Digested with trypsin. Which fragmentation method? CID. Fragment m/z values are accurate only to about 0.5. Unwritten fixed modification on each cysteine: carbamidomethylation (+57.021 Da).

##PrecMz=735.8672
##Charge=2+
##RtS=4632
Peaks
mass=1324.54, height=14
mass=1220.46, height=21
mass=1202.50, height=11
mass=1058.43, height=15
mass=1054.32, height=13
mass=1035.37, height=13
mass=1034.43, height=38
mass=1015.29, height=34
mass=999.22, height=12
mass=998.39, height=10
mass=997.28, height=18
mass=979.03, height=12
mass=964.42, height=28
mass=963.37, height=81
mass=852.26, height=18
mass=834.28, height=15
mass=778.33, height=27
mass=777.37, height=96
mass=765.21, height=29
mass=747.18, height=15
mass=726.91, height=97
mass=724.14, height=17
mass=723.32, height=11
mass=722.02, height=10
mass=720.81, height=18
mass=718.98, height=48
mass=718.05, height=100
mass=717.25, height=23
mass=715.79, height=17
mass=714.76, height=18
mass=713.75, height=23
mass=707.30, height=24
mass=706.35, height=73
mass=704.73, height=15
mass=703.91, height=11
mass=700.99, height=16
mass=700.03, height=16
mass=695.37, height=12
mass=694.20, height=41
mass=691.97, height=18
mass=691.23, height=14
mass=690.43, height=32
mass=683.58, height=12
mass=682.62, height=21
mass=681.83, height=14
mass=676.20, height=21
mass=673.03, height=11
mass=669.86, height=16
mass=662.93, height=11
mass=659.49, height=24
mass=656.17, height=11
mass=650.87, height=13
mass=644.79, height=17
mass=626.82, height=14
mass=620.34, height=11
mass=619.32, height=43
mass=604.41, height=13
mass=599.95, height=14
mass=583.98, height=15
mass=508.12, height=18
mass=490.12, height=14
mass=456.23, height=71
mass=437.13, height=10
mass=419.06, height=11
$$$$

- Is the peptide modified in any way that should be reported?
  No modifications to list.

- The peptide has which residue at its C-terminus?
  It is lysine (K).

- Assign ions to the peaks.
  456.23 = y4, 619.32 = y5, 706.35 = y6, 777.37 = y7, 963.37 = y8, 1034.43 = y9, 1220.46 = y11, 437.13 = b4, 508.12 = b5, 694.20 = b6, 765.21 = b7, 852.26 = b8, 1015.29 = b9, 1324.54 = b12, 1202.50 = y11-H2O, 419.06 = b4-H2O, 490.12 = b5-H2O, 676.20 = b6-H2O, 747.18 = b7-H2O, 834.28 = b8-H2O, 997.28 = b9-H2O, 726.91 = p-H2O++, 620.34 = y5 iso1, 695.37 = b6 iso1, 707.30 = y6 iso1, 778.33 = y7 iso1, 964.42 = y8 iso1, 998.39 = b9-H2O iso1, 1035.37 = y9 iso1

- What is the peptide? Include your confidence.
  SYGEAWASYPVLK, 99%

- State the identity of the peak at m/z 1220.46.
  You are looking at y11 at m/z 1220.46, which corresponds to the last 11 residues (GEAWASYPVLK), charge 1+.